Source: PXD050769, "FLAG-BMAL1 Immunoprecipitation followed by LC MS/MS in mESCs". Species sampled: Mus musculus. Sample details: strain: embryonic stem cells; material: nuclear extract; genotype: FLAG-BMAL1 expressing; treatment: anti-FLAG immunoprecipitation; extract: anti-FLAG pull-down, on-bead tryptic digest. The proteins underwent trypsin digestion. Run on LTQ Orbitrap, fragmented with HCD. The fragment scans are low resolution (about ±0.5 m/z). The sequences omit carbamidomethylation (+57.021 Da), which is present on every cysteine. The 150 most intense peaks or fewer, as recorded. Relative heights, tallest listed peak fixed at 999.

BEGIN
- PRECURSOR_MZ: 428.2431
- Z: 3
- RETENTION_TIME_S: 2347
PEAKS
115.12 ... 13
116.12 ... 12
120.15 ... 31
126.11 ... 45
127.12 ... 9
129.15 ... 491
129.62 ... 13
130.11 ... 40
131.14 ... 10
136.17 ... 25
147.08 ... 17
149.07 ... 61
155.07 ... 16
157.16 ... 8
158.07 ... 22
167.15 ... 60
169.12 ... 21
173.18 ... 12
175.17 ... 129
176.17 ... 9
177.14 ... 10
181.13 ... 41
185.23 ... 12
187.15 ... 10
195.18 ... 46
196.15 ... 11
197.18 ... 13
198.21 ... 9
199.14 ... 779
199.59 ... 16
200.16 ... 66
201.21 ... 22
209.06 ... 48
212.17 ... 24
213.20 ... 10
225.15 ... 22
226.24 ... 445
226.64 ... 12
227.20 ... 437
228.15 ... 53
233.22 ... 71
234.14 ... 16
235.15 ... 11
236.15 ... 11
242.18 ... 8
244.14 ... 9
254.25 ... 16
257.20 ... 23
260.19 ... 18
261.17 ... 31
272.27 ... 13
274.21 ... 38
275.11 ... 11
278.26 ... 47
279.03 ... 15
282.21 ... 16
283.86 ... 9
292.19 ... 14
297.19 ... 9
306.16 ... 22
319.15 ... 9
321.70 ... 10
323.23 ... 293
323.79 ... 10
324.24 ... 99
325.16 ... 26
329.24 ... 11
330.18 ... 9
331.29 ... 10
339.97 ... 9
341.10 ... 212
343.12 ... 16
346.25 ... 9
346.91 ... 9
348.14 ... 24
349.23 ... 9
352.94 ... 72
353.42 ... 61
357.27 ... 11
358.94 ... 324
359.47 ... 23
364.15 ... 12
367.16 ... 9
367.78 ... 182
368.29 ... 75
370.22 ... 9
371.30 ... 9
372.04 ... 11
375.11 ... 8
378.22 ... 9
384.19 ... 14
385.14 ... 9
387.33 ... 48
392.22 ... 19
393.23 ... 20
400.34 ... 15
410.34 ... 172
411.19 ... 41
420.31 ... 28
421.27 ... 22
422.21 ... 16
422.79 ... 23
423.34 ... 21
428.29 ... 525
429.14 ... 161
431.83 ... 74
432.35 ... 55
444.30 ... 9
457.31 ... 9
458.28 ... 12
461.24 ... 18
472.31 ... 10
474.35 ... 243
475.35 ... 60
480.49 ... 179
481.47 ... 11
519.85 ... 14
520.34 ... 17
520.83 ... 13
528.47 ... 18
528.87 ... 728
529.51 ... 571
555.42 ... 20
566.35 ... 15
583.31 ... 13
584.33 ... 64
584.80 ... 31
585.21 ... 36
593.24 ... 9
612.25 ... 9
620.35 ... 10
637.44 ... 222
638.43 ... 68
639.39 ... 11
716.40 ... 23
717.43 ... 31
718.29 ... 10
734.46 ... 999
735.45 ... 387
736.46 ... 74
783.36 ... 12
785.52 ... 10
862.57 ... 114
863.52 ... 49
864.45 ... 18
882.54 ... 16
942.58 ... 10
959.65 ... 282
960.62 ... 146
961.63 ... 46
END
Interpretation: PEPPKPYSLVR, probability 99%
Elemental formula: C60H95N15O16; Theoretical neutral mass: 1281.7081 Da; Precursor error: -0.5 ppm; Matched intensity: 46%; Cleavages seen: 9 of 10; Protein: Serine/arginine repetitive matrix protein 2 (Srrm2, Q8BTI8); Residues: 165-175; Order not shown by the fragments: P1-E2
Identified fragments:
| m/z | ion |
|---|---|
| 136.17 | imm(Y) |
| 175.17 | y(1) |
| 199.14 | a(2) |
| 257.20 | y(2)-NH3 |
| 274.21 | y(2) |
| 306.16 | b(3)-H2O |
| 358.94 | y(6)-H2O²⁺ |
| 367.78 | y(6)²⁺ |
| 387.33 | y(3) |
| 431.83 | y(7)²⁺ |
| 474.35 | y(4) |
| 475.35 | y(4) isotope |
| 480.49 | y(8)²⁺ |
| 528.87 | y(9)²⁺ |
| 637.44 | y(5) |
| 638.43 | y(5) isotope |
| 734.46 | y(6) |
| 735.45 | y(6) isotope |
| 862.57 | y(7) |
| 863.52 | y(7) isotope |
| 959.65 | y(8) |
| 960.62 | y(8) isotope |